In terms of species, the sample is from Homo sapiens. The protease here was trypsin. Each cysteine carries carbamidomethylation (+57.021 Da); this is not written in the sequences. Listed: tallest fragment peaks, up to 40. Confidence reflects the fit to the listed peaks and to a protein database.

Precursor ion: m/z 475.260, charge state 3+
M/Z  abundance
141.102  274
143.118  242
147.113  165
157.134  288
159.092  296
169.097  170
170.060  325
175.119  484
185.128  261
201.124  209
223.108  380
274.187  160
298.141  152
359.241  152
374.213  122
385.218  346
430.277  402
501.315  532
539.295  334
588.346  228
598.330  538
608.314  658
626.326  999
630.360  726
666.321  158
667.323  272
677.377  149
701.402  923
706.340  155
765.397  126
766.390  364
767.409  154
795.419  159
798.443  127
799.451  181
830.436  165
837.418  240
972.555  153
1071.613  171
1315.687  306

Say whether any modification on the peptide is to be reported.
None.

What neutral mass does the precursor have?
Result 1422.758 Da; calc: (m/z − 1.00728) × 3.

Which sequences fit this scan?
RVEPGSPAEAAALR
P(correct): 99%

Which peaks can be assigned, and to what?
- PA-28 internal, 141.10
- AL-28 internal, 157.13
- PA internal, 169.10
- y1, 175.12
- AL internal, 185.13
- PAE internal, 298.14
- y3, 359.24
- b3, 385.22
- y4, 430.28
- y5, 501.32
- b5, 539.30
- a6, 598.33
- b6-18, 608.31
- b6, 626.33
- y6, 630.36
- y8, 798.44

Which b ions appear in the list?
b3, b5 and b6.

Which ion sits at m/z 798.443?
m/z 798.443 is y8: the last 8 residues (PAEAAALR), charge 1+.

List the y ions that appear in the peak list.
y1, y3, y4, y5, y6 and y8.

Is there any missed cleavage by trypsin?
Cleavage did not occur after R1; the total is 1.